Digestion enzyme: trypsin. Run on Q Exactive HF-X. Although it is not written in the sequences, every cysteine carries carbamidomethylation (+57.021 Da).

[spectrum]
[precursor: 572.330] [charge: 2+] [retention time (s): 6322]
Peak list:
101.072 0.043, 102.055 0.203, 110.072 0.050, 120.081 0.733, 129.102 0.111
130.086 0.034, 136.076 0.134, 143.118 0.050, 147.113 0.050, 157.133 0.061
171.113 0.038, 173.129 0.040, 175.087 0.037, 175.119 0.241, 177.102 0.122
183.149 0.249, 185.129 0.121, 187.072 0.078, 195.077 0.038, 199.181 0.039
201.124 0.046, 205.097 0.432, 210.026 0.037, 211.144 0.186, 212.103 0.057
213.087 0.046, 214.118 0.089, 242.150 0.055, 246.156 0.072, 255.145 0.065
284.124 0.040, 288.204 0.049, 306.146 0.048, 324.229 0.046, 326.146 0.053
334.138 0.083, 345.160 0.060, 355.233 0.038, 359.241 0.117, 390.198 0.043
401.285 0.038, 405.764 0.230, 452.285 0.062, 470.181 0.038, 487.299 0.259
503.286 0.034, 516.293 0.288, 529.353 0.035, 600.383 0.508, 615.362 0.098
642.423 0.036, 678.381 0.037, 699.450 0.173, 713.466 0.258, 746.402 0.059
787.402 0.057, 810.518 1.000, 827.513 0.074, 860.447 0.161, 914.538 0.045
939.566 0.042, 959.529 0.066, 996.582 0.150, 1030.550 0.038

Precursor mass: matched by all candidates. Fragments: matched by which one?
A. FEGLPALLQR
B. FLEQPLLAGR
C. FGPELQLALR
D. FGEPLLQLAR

Candidate D. How many b and y ions does each candidate match? 7 for A, 4 for B, 8 for C and 12 for D.

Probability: 0.99
Fragment annotation:
y1 175.12
y2 246.16
y3 359.24
y4 487.30
y5 600.38
y6 713.47
y7 810.52
y7++ 405.76
y8 939.57
y9 996.58
b2 205.10
b3 334.14
a2 177.10
a3 306.15
internal-LA-CO 157.13
internal-PL-CO 183.15
internal-LA 185.13
internal-GE 187.07
internal-PL 211.14
internal-LQ 242.15
internal-GEP 284.12
internal-PLL 324.23
internal-LLQ 355.23
internal-PLLQ 452.29
imm Q 101.07
imm E 102.06
imm F 120.08